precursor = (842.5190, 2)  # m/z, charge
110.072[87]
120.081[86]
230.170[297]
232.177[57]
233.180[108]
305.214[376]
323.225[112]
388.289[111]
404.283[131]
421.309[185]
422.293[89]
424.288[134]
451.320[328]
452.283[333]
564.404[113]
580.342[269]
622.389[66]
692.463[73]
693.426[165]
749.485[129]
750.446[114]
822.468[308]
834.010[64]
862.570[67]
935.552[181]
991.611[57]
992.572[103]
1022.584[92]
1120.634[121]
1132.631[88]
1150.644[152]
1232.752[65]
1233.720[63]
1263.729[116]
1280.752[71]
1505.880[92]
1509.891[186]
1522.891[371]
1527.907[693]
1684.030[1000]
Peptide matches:
- (tmtpro)-FGLQLEQLK(tmtpro): 0.99
Modifications: a TMTpro tag on the N-terminus and a TMTpro tag on K9 | Error: +1.1 ppm | Explained intensity: 42% | Cleavages seen: 6 of 8 | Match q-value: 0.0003 | From protein: Spermatogenesis-associated protein 20 (SPATA20, A0A9F2KVE3) | Protein positions: 467-475 | Species: Python bivittatus | Precursor neutral mass: 1683.023 Da | Order not shown by the fragments: G2-L3, L5-E6
Peak annotations:
110.072[87] "n/a"
120.081[86] "F immonium"
230.170[297] "n/a"
232.177[57] "n/a"
233.180[108] "n/a"
305.214[376] "tag ion"
323.225[112] "n/a"
388.289[111] "n/a"
404.283[131] "n/a"
421.309[185] "n/a"
422.293[89] "n/a"
424.288[134] "a1"
451.320[328] "y1"
452.283[333] "b1"
564.404[113] "y2"
580.342[269] "n/a"
622.389[66] "b3"
692.463[73] "y3"
693.426[165] "n/a"
749.485[129] "n/a"
750.446[114] "b4"
822.468[308] "n/a"
834.010[64] "prec-NH3++"
862.570[67] "n/a"
935.552[181] "n/a"
991.611[57] "n/a"
992.572[103] "b6"
1022.584[92] "n/a"
1120.634[121] "b7"
1132.631[88] "n/a"
1150.644[152] "n/a"
1232.752[65] "y8"
1233.720[63] "b8"
1263.729[116] "n/a"
1280.752[71] "n/a"
1505.880[92] "n/a"
1509.891[186] "n/a"
1522.891[371] "n/a"
1527.907[693] "n/a"
1684.030[1000] "prec"

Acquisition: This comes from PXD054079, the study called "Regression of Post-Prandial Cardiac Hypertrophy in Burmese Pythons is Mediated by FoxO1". This sample is of Python bivittatus origin. Conditions of this sample: material: heart ventricle tissue; mixed: pooled feeding timepoints (TMT multiplex). For digestion, trypsin was used. Analysis was carried out on Q Exactive HF-X. Fragment m/z values are singly charged equivalents where a charge could be assigned, and as recorded otherwise.